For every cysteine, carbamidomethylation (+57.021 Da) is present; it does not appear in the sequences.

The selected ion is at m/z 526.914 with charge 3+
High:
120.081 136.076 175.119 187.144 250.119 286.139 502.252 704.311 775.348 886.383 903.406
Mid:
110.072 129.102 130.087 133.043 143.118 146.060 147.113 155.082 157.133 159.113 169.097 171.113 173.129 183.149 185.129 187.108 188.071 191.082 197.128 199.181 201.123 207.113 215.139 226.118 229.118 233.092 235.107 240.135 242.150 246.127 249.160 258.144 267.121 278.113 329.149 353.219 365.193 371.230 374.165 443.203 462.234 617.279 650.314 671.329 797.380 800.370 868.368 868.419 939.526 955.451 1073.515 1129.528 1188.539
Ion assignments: {"immonium Y": 136.076, "a2": 250.119, "y6": 775.348, "y7-NH3": 886.383, "y3": 502.252, "IDG internal": 286.139, "y5": 704.311, "y1": 175.119, "y7": 903.406, "immonium H": 110.072, "y10": 1188.539, "GL-CO internal": 143.118, "y9": 1073.515, "y2": 365.193, "ID internal": 229.118, "b2": 278.113, "y4": 617.279, "ID-CO internal": 201.123, "y7-H2O^2+": 443.203, "GL internal": 171.113, "LQ internal": 242.150}
Candidate peptides:
1. NYIDGLQASDHW[+3.9949]R [very likely, 90%]
Modified residues: oxidation to kynurenine on W12
Monoisotopic mass: 1577.7223 Da
Share of listed intensity explained: 57%
Cleavages seen: 10 of 12
Observed mass: 1577.720 Da
Order taken from the database: N1-Y2, G5-L6

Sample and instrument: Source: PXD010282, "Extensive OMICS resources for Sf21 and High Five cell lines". The study covers Spodoptera frugiperda and Trichoplusia ni. Sample details: strain: Sf21; material: cells; extract: tryptic peptides, high pH reversed-phase prefractionated; method: MaxQuant Andromeda peak list, HCD FTMS. Proteolysis was carried out with trypsin. Charge deconvolution was applied to those fragments whose charge was readable.